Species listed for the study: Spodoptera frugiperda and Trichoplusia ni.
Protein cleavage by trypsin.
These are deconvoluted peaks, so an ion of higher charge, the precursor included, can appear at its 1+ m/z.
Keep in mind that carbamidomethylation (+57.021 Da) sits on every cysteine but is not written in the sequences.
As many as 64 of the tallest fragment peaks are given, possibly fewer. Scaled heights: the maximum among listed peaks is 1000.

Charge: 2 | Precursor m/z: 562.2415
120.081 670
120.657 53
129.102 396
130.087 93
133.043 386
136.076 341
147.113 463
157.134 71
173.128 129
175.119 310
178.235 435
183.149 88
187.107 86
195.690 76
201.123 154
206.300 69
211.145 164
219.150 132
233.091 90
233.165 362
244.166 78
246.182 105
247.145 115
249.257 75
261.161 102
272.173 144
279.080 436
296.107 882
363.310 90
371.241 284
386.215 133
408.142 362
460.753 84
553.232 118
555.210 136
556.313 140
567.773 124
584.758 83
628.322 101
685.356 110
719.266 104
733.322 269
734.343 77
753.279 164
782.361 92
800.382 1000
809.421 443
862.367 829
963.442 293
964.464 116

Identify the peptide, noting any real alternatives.
CYDEYFVK [firm, 99%]

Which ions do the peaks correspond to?
imm(F) (120.081), y1-18 (129.102), y1-17 (130.087), a1 (133.043), imm(Y) (136.076), y1 (147.113), FV-28 internal (219.150), y2 (246.182), FV internal (247.145), a2 (296.107), YDE internal (408.142), precursor-18^2 (553.232), DEYF internal (555.210), y4 (556.313), y5 (685.356), y6 (800.382), y7 (963.442)